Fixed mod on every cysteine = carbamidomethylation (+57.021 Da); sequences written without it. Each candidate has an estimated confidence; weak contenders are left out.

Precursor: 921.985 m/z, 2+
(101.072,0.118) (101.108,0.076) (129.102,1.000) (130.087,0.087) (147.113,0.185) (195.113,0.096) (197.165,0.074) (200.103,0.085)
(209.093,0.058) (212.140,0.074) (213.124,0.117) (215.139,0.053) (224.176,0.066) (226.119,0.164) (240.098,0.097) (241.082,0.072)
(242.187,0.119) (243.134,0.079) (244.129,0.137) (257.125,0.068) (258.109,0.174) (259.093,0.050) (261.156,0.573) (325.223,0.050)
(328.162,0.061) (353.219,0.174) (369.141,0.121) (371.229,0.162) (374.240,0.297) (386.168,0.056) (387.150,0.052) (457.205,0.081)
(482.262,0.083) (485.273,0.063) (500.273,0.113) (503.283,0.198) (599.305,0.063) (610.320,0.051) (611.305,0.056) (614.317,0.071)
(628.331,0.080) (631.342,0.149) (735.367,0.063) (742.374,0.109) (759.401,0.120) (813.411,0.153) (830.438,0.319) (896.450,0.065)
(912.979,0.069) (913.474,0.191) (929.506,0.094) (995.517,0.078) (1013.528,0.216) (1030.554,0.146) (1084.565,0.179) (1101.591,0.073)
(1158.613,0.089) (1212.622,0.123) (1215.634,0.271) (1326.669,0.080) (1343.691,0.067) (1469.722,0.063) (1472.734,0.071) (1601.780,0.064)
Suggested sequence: KLEEQGGATVAQQELNK, very strong
Modifications: none | Formula: C77H131N23O29 | Explained intensity: 92% | Bond coverage: 15 of 16 | Measured neutral mass: 1841.955 Da | Order not fixed by the main ion series: K1-L2
Peaks accounted for: 129.102 is y(1)-H2O, 261.156 is y(2), 830.438 is y(7), 374.240 is y(3), 1215.634 is y(12), 1013.528 is b(10), 503.283 is y(4), 913.474 is precursor-NH3++, 147.113 is y(1), 1084.565 is b(11), 353.219 is b(3)-H2O, 258.109 is EQ internal, 371.229 is b(3), 813.411 is b(8), 631.342 is y(5), 1030.554 is y(9), 244.129 is y(2)-NH3, 1212.622 is b(12), 369.141 is EEQ-H2O internal, 759.401 is y(6), 242.187 is b(2), 101.072 is Q immonium, 500.273 is b(4), 742.374 is b(7), 240.098 is EQ-H2O internal, 929.506 is y(8), 1158.613 is y(11), 130.087 is y(1)-NH3, 200.103 is AQ internal, 482.262 is b(4)-H2O, 457.205 is AQQE internal, 1326.669 is y(13)-NH3, 628.331 is b(5), 243.134 is LE internal, 995.517 is b(10)-H2O, 101.108 is a(1), 1101.591 is y(10), 241.082 is EE-H2O internal, 1472.734 is y(14), 614.317 is y(5)-NH3, 912.979 is precursor-H2O++, 257.125 is QQ internal, 1343.691 is y(13), 224.176 is b(2)-H2O, 896.450 is b(9)-H2O, 1601.780 is y(15), 485.273 is y(4)-H2O, 735.367 is b(14)++, 1469.722 is b(14), 328.162 is AQQ internal, 611.305 is b(5)-NH3, 386.168 is QQE internal, 215.139 is LE-CO internal, 387.150 is EEQ internal, 610.320 is b(5)-H2O, 259.093 is EE internal

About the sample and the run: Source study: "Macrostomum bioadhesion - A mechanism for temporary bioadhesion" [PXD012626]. Sample origin: Macrostomum lignano. Sample conditions: strain: DV1; material: tail tissue; extract: deglycosylated. The digest was prepared with Lys-N. Measured on Q Exactive (HCD).